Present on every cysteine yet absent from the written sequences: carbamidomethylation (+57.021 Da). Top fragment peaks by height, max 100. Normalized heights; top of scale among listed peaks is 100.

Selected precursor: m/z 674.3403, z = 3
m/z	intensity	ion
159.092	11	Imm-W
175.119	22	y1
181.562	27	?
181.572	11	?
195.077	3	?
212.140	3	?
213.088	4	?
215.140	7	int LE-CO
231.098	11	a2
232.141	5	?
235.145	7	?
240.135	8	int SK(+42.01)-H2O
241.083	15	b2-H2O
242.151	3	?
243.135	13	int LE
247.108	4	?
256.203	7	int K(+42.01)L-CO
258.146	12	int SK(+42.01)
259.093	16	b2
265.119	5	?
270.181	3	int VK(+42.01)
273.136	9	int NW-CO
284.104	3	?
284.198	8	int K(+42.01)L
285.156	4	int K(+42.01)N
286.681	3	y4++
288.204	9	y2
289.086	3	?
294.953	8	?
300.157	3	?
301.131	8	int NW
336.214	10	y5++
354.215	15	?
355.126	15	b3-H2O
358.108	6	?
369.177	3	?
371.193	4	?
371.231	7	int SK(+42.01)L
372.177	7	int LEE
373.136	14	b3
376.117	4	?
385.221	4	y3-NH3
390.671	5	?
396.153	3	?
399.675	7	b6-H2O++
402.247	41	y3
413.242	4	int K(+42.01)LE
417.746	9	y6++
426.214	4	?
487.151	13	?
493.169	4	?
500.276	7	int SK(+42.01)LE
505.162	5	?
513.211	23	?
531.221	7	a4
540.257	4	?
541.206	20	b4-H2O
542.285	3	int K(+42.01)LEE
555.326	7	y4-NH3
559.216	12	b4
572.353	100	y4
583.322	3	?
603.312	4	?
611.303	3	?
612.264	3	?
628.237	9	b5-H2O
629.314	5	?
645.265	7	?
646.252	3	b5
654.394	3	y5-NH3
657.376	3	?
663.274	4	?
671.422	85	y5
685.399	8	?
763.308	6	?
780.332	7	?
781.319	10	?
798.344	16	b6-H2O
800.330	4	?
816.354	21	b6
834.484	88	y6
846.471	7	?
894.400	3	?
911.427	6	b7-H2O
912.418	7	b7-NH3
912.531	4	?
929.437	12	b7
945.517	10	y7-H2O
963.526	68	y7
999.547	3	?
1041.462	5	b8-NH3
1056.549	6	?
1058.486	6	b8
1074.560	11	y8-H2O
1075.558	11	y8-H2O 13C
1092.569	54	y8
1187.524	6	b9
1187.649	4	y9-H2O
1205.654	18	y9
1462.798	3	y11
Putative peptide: EENWSK(+42.01)LEEYVK(+42.01)NLR
Conf.: probable, 90%
Calculated monoisotopic mass: 2019.9902 Da | Matched intensity: 76% | Taxon: Saccharomyces cerevisiae | Measured neutral mass: 2019.999 Da

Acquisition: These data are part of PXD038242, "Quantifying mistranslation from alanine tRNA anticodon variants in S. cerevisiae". The sample was sourced from Saccharomyces cerevisiae. The enzyme used for digestion was trypsin. Setup: Orbitrap Eclipse, HCD.